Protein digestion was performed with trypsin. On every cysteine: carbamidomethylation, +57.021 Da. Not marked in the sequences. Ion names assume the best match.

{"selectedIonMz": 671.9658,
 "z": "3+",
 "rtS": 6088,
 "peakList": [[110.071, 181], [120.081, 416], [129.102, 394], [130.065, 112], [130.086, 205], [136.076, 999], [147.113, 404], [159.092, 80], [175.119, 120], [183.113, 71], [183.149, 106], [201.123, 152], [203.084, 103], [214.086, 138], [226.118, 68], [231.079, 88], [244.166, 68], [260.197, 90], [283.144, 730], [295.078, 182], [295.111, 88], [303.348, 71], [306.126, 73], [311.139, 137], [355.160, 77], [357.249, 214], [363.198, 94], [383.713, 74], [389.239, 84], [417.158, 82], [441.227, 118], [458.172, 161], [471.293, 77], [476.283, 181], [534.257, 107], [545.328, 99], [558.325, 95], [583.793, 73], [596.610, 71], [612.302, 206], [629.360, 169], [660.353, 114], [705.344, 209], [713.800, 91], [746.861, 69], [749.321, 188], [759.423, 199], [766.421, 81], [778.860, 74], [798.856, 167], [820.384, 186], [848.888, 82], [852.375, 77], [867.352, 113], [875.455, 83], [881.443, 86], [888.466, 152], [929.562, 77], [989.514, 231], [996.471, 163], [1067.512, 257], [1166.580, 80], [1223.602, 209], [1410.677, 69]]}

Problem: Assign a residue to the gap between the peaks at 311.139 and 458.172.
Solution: gap=147.033; residue=methionine (M) with oxidation; residue mass=147.035

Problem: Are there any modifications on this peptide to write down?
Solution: Yes. The peptide carries the following: oxidation on M3 and oxidation on M4.

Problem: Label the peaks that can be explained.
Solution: H immonium at 110.071 | F immonium at 120.081 | y1-H2O at 129.102 | y1-NH3 at 130.086 | Y immonium at 136.076 | y1 at 147.113 | W immonium at 159.092 | y2 at 260.197 | a2 at 283.144 | M(ox)M(ox) internal at 295.078 | FM(ox) internal at 295.111 | b2 at 311.139 | y3 at 357.249 | y7^2 at 383.713 | y8^2 at 441.227 | b3 at 458.172 | y4 at 471.293 | y10^2 at 534.257 | y5 at 558.325 | y11^2 at 583.793 | y12^2 at 612.302 | y6 at 629.360 | y13^2 at 705.344 | y14-CH4SO^2 at 746.861 | y7 at 766.421 | y14^2 at 778.860 | y15-CH4SO^2 at 820.384 | y15^2 at 852.375 | y8 at 881.443 | y9 at 996.471 | y10 at 1067.512 | y11 at 1166.580 | y12 at 1223.602

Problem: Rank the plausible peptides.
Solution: YFM(ox)M(ox)WGVADDHASNPIK (secure, 99%)

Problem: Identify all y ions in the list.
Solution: y1, y2, y3, y4, y5, y6, y7, y8, y9, y10, y11, y12, y13, y14 and y15.